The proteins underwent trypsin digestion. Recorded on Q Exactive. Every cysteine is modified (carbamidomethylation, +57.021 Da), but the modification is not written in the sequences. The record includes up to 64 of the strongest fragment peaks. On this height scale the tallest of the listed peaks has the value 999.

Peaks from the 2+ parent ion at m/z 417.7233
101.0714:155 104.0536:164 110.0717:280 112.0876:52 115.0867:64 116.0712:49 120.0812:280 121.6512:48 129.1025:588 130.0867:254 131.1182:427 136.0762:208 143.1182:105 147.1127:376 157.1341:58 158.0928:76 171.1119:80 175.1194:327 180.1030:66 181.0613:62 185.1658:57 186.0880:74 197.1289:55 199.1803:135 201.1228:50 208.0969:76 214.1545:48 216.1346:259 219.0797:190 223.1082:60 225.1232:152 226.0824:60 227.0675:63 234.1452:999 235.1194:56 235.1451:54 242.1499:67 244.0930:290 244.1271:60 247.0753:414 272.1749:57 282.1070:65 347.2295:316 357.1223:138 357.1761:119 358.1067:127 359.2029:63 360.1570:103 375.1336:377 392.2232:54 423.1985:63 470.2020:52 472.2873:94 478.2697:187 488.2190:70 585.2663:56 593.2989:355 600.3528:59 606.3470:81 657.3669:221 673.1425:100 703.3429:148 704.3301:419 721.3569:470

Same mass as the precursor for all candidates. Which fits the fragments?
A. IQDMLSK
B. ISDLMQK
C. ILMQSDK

Choice A (IQDMLSK). Matched b and y ions by option: 9 for A, 3 for B and 2 for C.

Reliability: very strong, 99%
Fragment matches:
147.11: y1
234.15: y2
347.23: y3
478.27: y4
593.30: y5
721.36: y6
242.15: b2
357.18: b3
488.22: b4
129.10: y1-H2O
130.09: y1-NH3
216.13: y2-H2O
703.34: y6-H2O
704.33: y6-NH3
225.12: b2-NH3
470.20: b4-H2O
214.15: a2
201.12: int LS
219.08: int DM-CO
244.09: int QD
247.08: int DM
360.16: int DML
375.13: int QDM
101.07: Imm-Q
104.05: Imm-M